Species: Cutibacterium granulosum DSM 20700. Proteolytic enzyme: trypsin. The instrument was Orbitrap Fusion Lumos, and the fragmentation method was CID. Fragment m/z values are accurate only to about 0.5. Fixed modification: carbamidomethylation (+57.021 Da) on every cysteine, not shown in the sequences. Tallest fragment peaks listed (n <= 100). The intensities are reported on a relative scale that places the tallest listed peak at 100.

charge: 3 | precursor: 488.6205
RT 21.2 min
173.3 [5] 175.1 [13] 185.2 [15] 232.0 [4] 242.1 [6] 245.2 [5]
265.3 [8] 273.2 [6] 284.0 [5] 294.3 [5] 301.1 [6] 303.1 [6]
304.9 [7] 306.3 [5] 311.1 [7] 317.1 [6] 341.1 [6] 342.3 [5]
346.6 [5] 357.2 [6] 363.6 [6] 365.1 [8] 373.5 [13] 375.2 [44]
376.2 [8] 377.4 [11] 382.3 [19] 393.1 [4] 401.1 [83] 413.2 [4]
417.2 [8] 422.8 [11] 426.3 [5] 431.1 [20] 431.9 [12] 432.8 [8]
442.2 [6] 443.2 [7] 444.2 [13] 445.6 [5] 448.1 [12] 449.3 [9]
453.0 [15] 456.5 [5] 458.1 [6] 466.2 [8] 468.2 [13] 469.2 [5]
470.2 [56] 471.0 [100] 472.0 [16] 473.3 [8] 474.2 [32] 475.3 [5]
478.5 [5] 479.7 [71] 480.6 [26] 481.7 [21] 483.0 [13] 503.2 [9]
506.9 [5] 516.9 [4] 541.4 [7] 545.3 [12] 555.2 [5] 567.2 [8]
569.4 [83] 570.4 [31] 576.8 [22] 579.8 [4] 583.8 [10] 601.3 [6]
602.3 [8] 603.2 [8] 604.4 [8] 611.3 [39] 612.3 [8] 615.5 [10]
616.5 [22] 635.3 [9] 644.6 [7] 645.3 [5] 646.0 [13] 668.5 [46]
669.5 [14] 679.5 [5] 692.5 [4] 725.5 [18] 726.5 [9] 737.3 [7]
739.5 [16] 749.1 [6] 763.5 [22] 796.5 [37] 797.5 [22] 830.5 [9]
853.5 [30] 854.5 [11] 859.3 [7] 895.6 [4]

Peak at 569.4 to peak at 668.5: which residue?
Observed difference: 99.1. Matching residue: valine (V). Residue mass: 99.1.

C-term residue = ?
It is arginine (R).

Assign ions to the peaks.
y1 +R 175.1, y3 +AE 375.2, y4 +V 474.2, y5 +H 611.3, y7 +AG 739.5, y8 +G 796.5, y9 +V 895.6, b4 470.2, b5 +V 569.4, b6 +V 668.5, b7 +G 725.5, b9 +AG 853.5, b11++ or y11-H2O++ 545.3, y3 isotope 376.2, y4 isotope 475.3, b5 isotope 570.4, y5 isotope 612.3, b6 isotope 669.5, b7 isotope 726.5, y8 isotope 797.5, b9 isotope 854.5

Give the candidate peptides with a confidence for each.
RTVLVVGAGHVAER
ID confidence: secure
Alternatives: none in contention

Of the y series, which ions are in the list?
y1, y3, y4, y5, y7, y8 and y9.

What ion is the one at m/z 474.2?
The ion observed at m/z 474.2 is y4. It represents the last 4 residues (VAER), charge 1+.